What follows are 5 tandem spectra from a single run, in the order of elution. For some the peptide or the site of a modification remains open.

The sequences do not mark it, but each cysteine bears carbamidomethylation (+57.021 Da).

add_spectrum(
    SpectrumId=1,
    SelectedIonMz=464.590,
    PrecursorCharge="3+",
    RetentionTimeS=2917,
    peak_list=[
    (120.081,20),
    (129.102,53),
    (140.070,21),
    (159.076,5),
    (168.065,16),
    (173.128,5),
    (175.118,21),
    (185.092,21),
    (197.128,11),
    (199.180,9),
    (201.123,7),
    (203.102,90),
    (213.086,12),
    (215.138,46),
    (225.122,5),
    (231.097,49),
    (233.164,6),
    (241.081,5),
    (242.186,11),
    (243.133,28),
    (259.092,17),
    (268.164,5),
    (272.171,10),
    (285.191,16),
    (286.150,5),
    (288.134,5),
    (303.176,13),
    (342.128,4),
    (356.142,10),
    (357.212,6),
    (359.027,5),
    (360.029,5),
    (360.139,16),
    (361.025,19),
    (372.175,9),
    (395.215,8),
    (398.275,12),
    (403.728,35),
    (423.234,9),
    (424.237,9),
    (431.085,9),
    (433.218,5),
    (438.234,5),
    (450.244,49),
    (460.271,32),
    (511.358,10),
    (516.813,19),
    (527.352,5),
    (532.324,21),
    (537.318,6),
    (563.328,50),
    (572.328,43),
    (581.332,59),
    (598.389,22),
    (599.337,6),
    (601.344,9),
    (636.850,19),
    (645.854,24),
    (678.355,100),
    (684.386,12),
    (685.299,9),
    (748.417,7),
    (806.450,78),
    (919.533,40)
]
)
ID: TEEIIKDIFQR
Reliability: high, 90%
PTMs: none
Calculated monoisotopic mass: 1390.7456 Da
Matched intensity: 71%
Bonds covered: 10 of 10
Peak assignments:
175.12 → y_1+
303.18 → y_2+
450.24 → y_3+
563.33 → y_4+
678.36 → y_5+
806.45 → y_6+
403.73 → y_6++
919.53 → y_7+
460.27 → y_7++
516.81 → y_8++
581.33 → y_9++
645.85 → y_10++
231.10 → b_2+
360.14 → b_3+
286.15 → y_2-NH3+
433.22 → y_3-NH3+
395.22 → y_6-NH3++
572.33 → y_9-H2O++
636.85 → y_10-H2O++
213.09 → b_2-H2O+
342.13 → b_3-H2O+
203.10 → a_2+
215.14 → int(EI-CO)
225.12 → int(EI-H2O)
241.08 → int(EE-H2O)
242.19 → int(IK)
243.13 → int(EI)
259.09 → int(EE)
357.21 → int(IKD)
372.18 → int(EEI)
120.08 → imm. F

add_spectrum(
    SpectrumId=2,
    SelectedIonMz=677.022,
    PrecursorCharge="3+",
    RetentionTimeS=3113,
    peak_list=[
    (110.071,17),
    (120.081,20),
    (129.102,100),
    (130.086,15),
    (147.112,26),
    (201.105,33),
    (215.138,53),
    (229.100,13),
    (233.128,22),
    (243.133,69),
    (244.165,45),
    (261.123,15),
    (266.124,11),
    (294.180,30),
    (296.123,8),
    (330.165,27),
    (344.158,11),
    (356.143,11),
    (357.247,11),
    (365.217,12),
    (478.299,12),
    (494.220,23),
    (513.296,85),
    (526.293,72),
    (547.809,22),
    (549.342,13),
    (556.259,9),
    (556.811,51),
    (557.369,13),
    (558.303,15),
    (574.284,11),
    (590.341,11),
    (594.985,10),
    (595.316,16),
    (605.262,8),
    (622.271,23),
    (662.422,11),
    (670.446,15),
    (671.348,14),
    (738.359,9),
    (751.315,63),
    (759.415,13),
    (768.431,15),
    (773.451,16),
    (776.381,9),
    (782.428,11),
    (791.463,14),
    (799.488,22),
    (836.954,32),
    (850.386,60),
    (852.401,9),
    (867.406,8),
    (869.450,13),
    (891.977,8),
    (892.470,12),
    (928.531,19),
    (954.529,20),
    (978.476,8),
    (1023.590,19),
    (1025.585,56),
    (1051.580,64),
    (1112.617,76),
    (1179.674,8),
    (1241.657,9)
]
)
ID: (+42.01)-MDMVRIESPEEISLLPK
Reliability: high, 90%
PTMs: acetylation on the N-terminus
Calculated monoisotopic mass: 2028.0272 Da
Matched intensity: 40%
Bonds covered: 10 of 16
Peak assignments:
147.11 → y_1+
244.17 → y_2+
357.25 → y_3+
557.37 → y_5+
670.45 → y_6+
799.49 → y_7+
928.53 → y_8+
1025.59 → y_9+
513.30 → y_9++
1112.62 → y_10+
556.81 → y_10++
1241.66 → y_11+
129.10 → y_1-H2O+
130.09 → y_1-NH3+
547.81 → y_10-H2O++
494.22 → b_8-NH3++
330.17 → int(IES)
356.14 → int(PEE)
556.26 → int(PEEIS)

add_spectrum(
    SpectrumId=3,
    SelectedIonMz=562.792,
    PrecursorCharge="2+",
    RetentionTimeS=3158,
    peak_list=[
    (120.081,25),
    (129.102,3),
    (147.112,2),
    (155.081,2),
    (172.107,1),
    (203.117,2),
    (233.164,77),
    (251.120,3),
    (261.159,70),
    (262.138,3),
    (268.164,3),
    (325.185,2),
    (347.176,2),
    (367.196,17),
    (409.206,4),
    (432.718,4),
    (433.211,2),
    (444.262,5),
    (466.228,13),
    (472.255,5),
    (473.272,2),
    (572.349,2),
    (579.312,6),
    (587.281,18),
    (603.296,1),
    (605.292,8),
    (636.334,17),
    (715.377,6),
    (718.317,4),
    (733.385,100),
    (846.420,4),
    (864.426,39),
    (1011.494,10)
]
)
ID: IFMPGLGFDK
Reliability: very high, 99%
PTMs: none
Calculated monoisotopic mass: 1123.5736 Da
Matched intensity: 93%
Bonds covered: 9 of 9
Peak assignments:
147.11 → y_1+
262.14 → y_2+
409.21 → y_3+
466.23 → y_4+
579.31 → y_5+
636.33 → y_6+
733.39 → y_7+
367.20 → y_7++
864.43 → y_8+
432.72 → y_8++
1011.49 → y_9+
261.16 → b_2+
129.10 → y_1-H2O+
715.38 → y_7-H2O+
846.42 → y_8-H2O+
233.16 → a_2+
155.08 → int(PG)
268.16 → int(PGL)
325.19 → int(PGLG)
472.26 → int(PGLGF)
587.28 → int(PGLGFD)
120.08 → imm. F

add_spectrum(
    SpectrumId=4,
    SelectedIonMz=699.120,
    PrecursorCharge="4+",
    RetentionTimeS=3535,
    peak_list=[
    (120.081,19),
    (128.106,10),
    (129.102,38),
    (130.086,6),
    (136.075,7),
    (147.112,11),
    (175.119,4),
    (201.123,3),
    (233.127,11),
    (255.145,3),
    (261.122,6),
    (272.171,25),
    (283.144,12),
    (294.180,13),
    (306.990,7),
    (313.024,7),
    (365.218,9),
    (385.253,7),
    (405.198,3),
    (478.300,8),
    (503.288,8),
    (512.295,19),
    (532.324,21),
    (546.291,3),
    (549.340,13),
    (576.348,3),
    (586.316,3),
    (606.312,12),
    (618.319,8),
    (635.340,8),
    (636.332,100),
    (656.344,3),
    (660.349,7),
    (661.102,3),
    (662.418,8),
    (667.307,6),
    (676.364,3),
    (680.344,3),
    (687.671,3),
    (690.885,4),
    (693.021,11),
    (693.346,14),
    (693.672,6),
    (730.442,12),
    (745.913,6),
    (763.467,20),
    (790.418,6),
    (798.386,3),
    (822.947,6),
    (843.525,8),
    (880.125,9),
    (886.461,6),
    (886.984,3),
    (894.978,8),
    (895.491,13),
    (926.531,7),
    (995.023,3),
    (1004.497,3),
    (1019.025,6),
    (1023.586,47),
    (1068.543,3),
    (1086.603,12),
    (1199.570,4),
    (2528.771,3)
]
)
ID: DAYLKRCLQHQEVKPYTLALAFK isolated at M+1
Reliability: low, 55%
Could also be: DAYLKRCLQ(+0.98)HQEVKPYTLALAFK, very low, 30%; DAYLKRCLQHQ(+0.98)EVKPYTLALAFK, very low, 10%
Peak assignments under the best match:
147.11 → y_1+
294.18 → y_2+
365.22 → y_3+
478.30 → y_4+
549.34 → y_5+
662.42 → y_6+
763.47 → y_7+
926.53 → y_8+
1023.59 → y_9+
512.30 → y_9++
576.35 → y_10++
503.29 → y_13+++
822.95 → y_14++
886.98 → y_15++
129.10 → y_1-H2O+
130.09 → y_1-NH3+
745.91 → y_13-NH3++
546.29 → int(PYTLA)
120.08 → imm. F
136.08 → imm. Y

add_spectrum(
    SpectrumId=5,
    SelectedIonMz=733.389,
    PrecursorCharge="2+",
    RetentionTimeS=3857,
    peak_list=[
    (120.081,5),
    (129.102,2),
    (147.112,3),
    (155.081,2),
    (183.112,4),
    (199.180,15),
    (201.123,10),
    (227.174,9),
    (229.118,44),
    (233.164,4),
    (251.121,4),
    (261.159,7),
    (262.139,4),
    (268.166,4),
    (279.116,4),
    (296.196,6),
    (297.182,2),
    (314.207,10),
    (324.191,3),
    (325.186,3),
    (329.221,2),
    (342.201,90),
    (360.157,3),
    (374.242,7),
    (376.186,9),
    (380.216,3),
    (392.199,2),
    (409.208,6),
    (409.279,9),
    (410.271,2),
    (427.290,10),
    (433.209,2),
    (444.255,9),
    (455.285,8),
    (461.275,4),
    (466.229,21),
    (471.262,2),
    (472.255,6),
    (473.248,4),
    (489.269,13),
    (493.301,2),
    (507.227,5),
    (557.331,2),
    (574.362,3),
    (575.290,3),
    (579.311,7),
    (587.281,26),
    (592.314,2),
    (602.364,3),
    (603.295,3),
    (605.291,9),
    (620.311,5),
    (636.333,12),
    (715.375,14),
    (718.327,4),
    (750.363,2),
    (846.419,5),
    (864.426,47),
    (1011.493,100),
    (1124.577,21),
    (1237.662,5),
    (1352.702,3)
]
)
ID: LDLIFMPGLGFDK
Reliability: very high, 99%
PTMs: none
Calculated monoisotopic mass: 1464.7687 Da
Matched intensity: 81%
Bonds covered: 10 of 12
Peak assignments:
147.11 → y_1+
262.14 → y_2+
409.21 → y_3+
466.23 → y_4+
579.31 → y_5+
636.33 → y_6+
864.43 → y_8+
1011.49 → y_9+
1124.58 → y_10+
1237.66 → y_11+
229.12 → b_2+
342.20 → b_3+
455.29 → b_4+
129.10 → y_1-H2O+
846.42 → y_8-H2O+
324.19 → b_3-H2O+
201.12 → a_2+
314.21 → a_3+
427.29 → a_4+
155.08 → int(PG)
199.18 → int(LI-CO)
227.17 → int(LI)
233.16 → int(IF-CO)
251.12 → int(FM-CO)
261.16 → int(IF)
268.17 → int(PGL)
279.12 → int(FM)
325.19 → int(PGLG)
374.24 → int(LIF)
392.20 → int(IFM)
433.21 → int(LGFD)
472.26 → int(PGLGF)
489.27 → int(DLIF)
587.28 → int(PGLGFD)
120.08 → imm. F

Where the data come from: organism=Homo sapiens. Ion dissociation was performed by HCD.